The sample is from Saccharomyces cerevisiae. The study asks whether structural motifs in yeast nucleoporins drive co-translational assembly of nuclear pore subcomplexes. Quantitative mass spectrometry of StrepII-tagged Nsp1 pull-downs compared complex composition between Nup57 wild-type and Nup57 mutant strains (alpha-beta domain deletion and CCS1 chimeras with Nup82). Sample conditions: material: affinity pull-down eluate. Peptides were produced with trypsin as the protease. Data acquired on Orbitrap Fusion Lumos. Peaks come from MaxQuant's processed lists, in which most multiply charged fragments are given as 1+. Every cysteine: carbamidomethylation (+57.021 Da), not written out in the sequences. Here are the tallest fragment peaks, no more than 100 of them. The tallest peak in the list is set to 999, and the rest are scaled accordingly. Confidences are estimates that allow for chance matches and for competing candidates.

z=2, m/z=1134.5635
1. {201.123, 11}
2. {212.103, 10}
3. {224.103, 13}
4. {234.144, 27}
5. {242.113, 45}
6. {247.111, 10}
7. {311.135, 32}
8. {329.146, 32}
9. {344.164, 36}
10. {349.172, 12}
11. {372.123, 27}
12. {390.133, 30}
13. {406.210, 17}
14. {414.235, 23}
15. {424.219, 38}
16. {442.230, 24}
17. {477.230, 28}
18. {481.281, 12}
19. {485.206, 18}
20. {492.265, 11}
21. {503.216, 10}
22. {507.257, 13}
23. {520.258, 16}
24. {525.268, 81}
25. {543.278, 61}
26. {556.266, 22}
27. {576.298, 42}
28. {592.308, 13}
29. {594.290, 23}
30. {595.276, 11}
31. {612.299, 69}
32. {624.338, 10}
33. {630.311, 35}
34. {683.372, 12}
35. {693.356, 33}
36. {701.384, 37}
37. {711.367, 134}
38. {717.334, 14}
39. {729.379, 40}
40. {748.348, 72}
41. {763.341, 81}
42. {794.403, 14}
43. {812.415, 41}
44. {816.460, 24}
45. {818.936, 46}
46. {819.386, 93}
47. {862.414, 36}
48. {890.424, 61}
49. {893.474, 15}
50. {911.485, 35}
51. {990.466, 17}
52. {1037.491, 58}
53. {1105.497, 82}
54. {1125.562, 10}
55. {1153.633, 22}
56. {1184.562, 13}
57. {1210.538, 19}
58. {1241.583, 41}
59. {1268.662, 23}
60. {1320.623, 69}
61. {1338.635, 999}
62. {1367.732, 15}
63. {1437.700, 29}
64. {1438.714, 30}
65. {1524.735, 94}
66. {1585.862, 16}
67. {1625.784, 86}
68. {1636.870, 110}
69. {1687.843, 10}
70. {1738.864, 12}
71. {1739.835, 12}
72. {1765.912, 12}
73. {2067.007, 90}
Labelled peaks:
372.12,b3-H2O
390.13,b3
485.21,b4-H2O
503.22,b4
711.37,y13-NH3 2+
816.46,y7
818.94,y15 2+
1125.56,p-H2O 2+
1153.63,y10
1268.66,y11
1367.73,y12
1636.87,y15
1765.91,y16
Best candidate: (ac)-MDTLEPTAVDTHVSAEQILR (90%)
Chemical formula: C96H158N26O35S
Calculated mass: 2267.1104 Da
Error: +0.9 ppm
Share of listed intensity explained: 14%
Backbone bonds with an ion: 7 of 19
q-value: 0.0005
Protein: Pre-mRNA-splicing factor CLF1 (CLF1, Q12309)
Stretches of unproven order: M1-T3, P6-A8, T11-V13, S14-R20